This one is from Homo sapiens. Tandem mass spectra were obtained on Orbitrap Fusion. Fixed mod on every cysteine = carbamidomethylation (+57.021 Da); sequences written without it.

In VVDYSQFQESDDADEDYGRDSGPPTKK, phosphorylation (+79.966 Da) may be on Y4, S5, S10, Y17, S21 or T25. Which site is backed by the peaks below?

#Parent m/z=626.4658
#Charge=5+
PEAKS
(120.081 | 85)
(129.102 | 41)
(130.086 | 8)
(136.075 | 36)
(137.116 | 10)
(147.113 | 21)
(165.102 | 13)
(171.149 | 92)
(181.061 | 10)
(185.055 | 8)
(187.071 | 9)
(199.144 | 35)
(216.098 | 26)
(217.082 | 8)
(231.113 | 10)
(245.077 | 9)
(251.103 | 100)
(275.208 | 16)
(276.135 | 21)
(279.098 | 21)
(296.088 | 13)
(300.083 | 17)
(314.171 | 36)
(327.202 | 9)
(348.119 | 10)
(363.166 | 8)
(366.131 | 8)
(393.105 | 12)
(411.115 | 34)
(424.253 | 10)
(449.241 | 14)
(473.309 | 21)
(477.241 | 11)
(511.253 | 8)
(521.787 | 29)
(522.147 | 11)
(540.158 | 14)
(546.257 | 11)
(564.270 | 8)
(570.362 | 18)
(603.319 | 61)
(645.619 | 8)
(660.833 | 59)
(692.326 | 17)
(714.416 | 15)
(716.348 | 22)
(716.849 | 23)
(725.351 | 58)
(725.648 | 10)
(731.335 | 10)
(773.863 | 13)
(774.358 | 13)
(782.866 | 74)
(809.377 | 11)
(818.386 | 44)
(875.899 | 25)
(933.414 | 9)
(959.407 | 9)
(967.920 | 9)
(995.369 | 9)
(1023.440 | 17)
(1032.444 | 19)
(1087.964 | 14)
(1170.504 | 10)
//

The modification is located at S10, i.e. VVDYSQFQES[+79.9663]DDADEDYGRDSGPPTKK. S10 fits b5 at 564.270 and b6 at 692.326; the alternative, S5, fails to. It is S10, and not Y4, that fits b5 at 564.270 and b6 at 692.326. S10 accounts for y11++ at 603.319, y12++ at 660.833 and y14++ at 782.866, which Y17 cannot do.

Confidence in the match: almost certain, 99%
Assignments: 120.08 = imm(F); 129.10 = y1-H2O; 130.09 = y1-NH3; 136.08 = imm(Y); 147.11 = y1; 171.15 = a2; 187.07 = int. DA; 199.14 = b2; 216.10 = int. SQ; 217.08 = int. DE-CO; 245.08 = int. DE; 251.10 = int. YS; 275.21 = y2; 276.14 = int. QF; 279.10 = int. DY; 314.17 = b3; 327.20 = int. PTK; 348.12 = int. DYS-H2O; 363.17 = int. SQF; 366.13 = int. DYS; 424.25 = int. PPTK; 473.31 = y4; 521.79 = y10++; 546.26 = b5-H2O; 564.27 = b5; 570.36 = y5; 603.32 = y11++; 660.83 = y12++; 692.33 = b6; 714.42 = y7; 716.35 = y13-H2O++; 716.85 = y13-H2O++ 13C; 725.35 = y13++; 773.86 = y14-H2O++; 774.36 = y14-NH3++; 782.87 = y14++; 809.38 = y15-H2O++; 818.39 = y15++; 875.90 = y16++; 933.41 = y17++; 967.92 = y18-H3PO4++; 1032.44 = y19-H3PO4++